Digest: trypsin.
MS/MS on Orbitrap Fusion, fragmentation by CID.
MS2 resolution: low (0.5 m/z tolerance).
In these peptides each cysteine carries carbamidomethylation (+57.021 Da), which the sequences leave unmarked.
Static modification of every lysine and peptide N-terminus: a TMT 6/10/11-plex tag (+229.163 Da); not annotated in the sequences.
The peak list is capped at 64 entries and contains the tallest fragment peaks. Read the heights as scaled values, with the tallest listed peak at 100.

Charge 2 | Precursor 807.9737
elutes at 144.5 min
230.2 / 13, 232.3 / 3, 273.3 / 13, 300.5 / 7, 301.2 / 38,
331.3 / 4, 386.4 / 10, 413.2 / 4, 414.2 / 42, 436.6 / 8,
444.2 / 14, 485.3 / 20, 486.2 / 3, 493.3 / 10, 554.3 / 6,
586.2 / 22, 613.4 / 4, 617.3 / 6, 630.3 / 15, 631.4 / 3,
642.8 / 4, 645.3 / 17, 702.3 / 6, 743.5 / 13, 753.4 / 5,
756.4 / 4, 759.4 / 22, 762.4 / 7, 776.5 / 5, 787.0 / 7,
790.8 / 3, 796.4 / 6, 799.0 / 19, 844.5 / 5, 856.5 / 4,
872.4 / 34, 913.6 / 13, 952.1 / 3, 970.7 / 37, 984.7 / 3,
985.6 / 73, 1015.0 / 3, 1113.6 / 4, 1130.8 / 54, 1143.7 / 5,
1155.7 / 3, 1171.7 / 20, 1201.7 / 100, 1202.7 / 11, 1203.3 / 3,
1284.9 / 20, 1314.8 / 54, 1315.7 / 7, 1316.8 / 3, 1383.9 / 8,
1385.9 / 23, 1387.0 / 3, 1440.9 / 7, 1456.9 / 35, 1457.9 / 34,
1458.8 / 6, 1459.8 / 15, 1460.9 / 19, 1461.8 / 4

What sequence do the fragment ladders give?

The precursor at m/z 807.9737, charge 2+, has a neutral mass of 1613.933 Da.

y ladder, read from the C-terminal end, beginning with water plus a proton (19.018):
y2 232.3: +213.3 = possibly G + R, or N + V (order not shown)
y3 331.3: +99.0 = V
y4 444.2: +112.9 = L/I
y5 630.3: +186.1 = W
y6 743.5: +113.2 = L/I
y7 856.5: +113.0 = L/I
y8 913.6: +57.1 = G
y9 970.7: +57.1 = G
y10 1130.8: +160.1 = C(+57.02)
y11 1201.7: +70.9 = A
y12 1314.8: +113.1 = L/I
Difference between MH+ and the last y ion: 300.1 = A with the terminal +229.16

b series | from N-terminus | start H+ (1.007):
b1 301.2: +300.2 = A with the terminal +229.16
b2 414.2: +113.0 = L/I
b3 485.3: +71.1 = A
b4 645.3: +160.0 = C(+57.02)
b5 702.3: +57.0 = G
b6 759.4: +57.1 = G
b7 872.4: +113.0 = L/I
b8 985.6: +113.2 = L/I
b9 1171.7: +186.1 = W
b10 1284.9: +113.2 = L/I
b11 1383.9: +99.0 = V
b12 1440.9: +57.0 = G
Going from the last b ion to the whole peptide (MH+ minus water): 156.0 = R

The peptide AIACGGLLWLVGR is the match, with a theoretical mass of 1613.928 Da. The steps do not tell L from I, so the letters chosen there are not shown by the ladders.

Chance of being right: 99%
Peak identities: [(232.3, "y2"), (331.3, "y3"), (444.2, "y4"), (630.3, "y5"), (743.5, "y6"), (856.5, "y7"), (913.6, "y8"), (970.7, "y9"), (1130.8, "y10"), (1201.7, "y11"), (1314.8, "y12"), (301.2, "b1"), (414.2, "b2"), (485.3, "b3"), (645.3, "b4"), (702.3, "b5"), (759.4, "b6"), (872.4, "b7"), (985.6, "b8"), (1171.7, "b9"), (1284.9, "b10"), (1383.9, "b11"), (1440.9, "b12"), (613.4, "y5-NH3"), (1113.6, "y10-NH3"), (273.3, "a1"), (386.4, "a2"), (617.3, "a4"), (844.5, "a7"), (1143.7, "a9"), (799.0, "parent-H2O^2"), (486.2, "b3 13C"), (631.4, "y5 13C"), (1202.7, "y11 13C"), (1315.7, "y12 13C")]